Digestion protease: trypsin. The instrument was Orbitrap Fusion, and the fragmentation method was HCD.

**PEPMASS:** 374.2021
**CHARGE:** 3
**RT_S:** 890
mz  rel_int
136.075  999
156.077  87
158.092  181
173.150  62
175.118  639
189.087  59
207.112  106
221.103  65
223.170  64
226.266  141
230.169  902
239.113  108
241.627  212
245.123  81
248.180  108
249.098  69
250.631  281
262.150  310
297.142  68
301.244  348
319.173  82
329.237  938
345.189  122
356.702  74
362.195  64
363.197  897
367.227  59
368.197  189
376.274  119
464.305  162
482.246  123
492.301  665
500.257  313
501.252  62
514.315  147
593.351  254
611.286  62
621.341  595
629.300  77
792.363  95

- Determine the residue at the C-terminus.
  It is arginine (R).

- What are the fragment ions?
  175.118	y1
262.150	y2
363.197	y3
500.257	y4
250.631	y4^2
629.300	y5
792.363	y6
329.237	b1
492.301	b2
621.341	b3
158.092	y1-17
245.123	y2-17
345.189	y3-18
482.246	y4-18
241.627	y4-18^2
611.286	y5-18
301.244	a1
464.305	a2
593.351	a3
368.197	prec-18^3
189.087	internal-TS
221.103	internal-HT-18
239.113	internal-HT
136.075	imm(Y)
230.169	intact tag

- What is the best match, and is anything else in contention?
    [+229.1629]-VYEHTSR (0.99)